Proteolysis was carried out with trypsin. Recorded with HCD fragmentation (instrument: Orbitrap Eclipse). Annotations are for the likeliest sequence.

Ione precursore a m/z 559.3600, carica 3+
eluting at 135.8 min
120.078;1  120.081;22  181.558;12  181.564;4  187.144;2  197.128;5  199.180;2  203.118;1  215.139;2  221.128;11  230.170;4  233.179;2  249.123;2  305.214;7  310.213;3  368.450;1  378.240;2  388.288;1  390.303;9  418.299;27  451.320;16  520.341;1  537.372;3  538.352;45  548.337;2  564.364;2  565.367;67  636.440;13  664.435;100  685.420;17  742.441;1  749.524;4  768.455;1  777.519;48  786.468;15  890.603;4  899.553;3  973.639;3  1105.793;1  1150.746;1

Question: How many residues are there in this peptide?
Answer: 9 residues.

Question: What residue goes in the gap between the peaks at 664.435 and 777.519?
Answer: A residue mass of 113.084, that of leucine or isoleucine (L/I), matches the observed gap of 113.084.

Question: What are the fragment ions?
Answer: 451.320 y1, 538.352 y2, 685.420 y3, 786.468 y4, 899.553 y5, 418.299 b1, 565.367 b2, 664.435 b3, 777.519 b4, 890.603 b5, 520.341 y2-H2O, 768.455 y4-H2O, 973.639 b6-H2O, 390.303 a1, 537.372 a2, 636.440 a3, 749.524 a4, 187.144 int(IT-CO), 197.128 int(IT-H2O), 215.139 int(IT), 221.128 int(TF-CO), 249.123 int(TF), 120.081 imm. F, 305.214 whole tag

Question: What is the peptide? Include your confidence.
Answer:
* [TMTpro]-IFVIITFSK[TMTpro] (high, 99%)

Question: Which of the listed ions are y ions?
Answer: y1, y2, y3, y4 and y5.

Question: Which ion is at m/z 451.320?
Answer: The signal at m/z 451.320 corresponds to y1, namely the last residue (K), charge 1+.